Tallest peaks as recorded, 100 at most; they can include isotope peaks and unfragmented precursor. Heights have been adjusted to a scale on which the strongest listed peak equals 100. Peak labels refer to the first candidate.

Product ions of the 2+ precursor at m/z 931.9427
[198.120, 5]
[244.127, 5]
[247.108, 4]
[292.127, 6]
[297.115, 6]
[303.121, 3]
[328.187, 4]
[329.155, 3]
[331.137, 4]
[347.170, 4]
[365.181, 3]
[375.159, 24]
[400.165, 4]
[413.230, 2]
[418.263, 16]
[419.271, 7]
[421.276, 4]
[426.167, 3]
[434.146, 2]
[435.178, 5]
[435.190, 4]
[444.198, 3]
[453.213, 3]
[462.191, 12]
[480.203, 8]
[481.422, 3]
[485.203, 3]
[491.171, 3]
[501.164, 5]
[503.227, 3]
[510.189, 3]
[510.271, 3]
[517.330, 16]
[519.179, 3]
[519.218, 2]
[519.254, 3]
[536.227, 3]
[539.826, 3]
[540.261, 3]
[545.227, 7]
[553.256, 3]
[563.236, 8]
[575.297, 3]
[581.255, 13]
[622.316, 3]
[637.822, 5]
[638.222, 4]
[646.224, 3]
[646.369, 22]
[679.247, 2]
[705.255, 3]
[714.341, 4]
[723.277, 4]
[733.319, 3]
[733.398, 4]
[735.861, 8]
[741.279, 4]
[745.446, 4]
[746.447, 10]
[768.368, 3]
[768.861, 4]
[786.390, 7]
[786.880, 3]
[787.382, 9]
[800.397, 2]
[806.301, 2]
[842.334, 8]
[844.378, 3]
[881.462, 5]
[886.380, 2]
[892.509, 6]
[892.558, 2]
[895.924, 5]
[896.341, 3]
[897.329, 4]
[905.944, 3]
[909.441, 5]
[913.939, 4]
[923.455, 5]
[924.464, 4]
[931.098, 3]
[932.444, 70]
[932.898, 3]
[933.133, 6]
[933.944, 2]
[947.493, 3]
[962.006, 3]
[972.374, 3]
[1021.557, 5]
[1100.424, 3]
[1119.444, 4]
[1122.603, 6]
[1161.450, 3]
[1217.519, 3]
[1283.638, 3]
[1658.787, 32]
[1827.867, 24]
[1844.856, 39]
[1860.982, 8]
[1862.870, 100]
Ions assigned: 292.127 -> b3 | 328.187 -> internal-VEV | 375.159 -> b4-H2O | 418.263 -> y4 | 462.191 -> b5-H2O | 480.203 -> b5 | 517.330 -> y5 | 553.256 -> a6 | 563.236 -> b6-H2O | 581.255 -> b6 | 646.369 -> y6 | 723.277 -> b7-H2O | 735.861 -> y13^2 | 741.279 -> b7 | 745.446 -> y7 | 786.390 -> y14^2 | 842.334 -> b8 | 892.509 -> y8 | 1021.557 -> y9 | 1100.424 -> b10-H2O | 1122.603 -> y10 | 1217.519 -> b11 | 1658.787 -> y15 | 1862.870 -> prec
Peptide matches:
1) GFSTSTC(cam)TEFVEVLASK: 99%
Formula: C81H127N19O29S
Share of listed intensity explained: 44%
Backbone bonds with an ion: 12 of 16
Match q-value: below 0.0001
Observed mass: 1861.871 Da

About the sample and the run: Digestion protease: trypsin.